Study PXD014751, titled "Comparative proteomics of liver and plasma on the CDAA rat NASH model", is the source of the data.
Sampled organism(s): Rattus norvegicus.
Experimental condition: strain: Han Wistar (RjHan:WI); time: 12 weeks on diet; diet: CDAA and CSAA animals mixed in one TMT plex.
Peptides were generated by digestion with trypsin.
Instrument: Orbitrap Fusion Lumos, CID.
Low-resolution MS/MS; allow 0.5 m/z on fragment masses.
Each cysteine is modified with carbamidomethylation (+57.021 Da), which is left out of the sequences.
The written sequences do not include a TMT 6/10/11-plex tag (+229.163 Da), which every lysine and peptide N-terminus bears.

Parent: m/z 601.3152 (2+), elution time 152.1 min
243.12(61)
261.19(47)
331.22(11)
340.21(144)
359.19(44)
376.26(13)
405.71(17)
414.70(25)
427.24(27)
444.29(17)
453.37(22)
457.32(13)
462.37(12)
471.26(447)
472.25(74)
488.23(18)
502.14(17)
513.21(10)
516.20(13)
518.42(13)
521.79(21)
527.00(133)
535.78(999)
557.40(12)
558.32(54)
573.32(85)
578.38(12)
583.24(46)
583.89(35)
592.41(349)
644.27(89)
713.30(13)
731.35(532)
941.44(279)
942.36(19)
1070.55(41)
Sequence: GDNQSPIEL (almost certain, 99%)
Modified residues: only the fixed ones | Chemical formula: C48[13C]4H85N12[15N]O19 | Monoisotopic mass: 1200.6189 Da | Precursor error: -2.6 ppm | Bond coverage: 4 of 8 | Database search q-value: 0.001 | Observed mass: 1200.616 Da | Residues the ladder does not order: G1-Q4, P6-I7
Fragment annotation:
243.12(61) y2-H2O
261.19(47) y2
331.22(11) ?
340.21(144) ?
359.19(44) ?
376.26(13) ?
405.71(17) ?
414.70(25) ?
427.24(27) ?
444.29(17) ?
453.37(22) y4-H2O
457.32(13) ?
462.37(12) ?
471.26(447) y4
472.25(74) y4 13C
488.23(18) a3
502.14(17) ?
513.21(10) ?
516.20(13) ?
518.42(13) ?
521.79(21) ?
527.00(133) ?
535.78(999) ?
557.40(12) ?
558.32(54) y5
573.32(85) ?
578.38(12) ?
583.24(46) ?
583.89(35) ?
592.41(349) precursor-H2O++
644.27(89) b4
713.30(13) b5-H2O
731.35(532) b5
941.44(279) b7
942.36(19) b7 13C
1070.55(41) b8